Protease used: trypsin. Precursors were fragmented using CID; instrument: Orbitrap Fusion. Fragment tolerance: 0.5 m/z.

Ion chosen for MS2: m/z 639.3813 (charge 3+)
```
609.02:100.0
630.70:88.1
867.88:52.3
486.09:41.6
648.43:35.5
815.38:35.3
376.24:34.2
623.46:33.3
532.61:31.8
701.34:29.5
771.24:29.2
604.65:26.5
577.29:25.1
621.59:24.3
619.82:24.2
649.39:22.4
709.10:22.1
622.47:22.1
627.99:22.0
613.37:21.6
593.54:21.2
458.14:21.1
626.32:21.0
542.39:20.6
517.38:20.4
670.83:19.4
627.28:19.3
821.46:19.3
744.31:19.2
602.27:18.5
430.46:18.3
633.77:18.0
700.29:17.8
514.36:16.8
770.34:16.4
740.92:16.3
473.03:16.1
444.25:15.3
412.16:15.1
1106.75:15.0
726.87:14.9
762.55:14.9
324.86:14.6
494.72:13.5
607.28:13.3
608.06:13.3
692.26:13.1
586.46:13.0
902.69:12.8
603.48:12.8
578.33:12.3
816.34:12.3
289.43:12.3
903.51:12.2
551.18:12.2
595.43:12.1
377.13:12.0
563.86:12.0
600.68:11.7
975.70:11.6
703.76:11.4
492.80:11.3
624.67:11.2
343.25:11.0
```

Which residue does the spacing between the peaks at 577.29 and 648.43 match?
Gap of 71.14 observed, consistent with residue mass 71.04 for alanine (A).

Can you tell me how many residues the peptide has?
It has 17 residues.

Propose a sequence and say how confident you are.
[TMT6plex]-LPHAPAATLNALSAALR
Conf.: confident

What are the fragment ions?
289.43 [b3^2] | 324.86 [b4^2] | 343.25 [b1] | 412.16 [y4-18 or a2] | 444.25 [b7^2] | 486.09 [b8-18^2] | 494.72 [b8^2] | 517.38 [y5] | 551.18 [y11^2 or b9^2] | 577.29 [b3] | 578.33 [b3 M+1] | 586.46 [y12^2] | 613.37 [y6-17] | 630.70 [y6] | 648.43 [b4] | 701.34 [y7] | 744.31 [b13^2] | 815.38 [y8]

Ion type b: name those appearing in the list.
b1, b3, b4, b7, b8 and b13.

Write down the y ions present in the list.
y5, y6, y7, y8 and y12.

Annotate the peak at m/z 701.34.
The peak at m/z 701.34 comes from y7, that is, the last 7 residues (ALSAALR), charge 1+.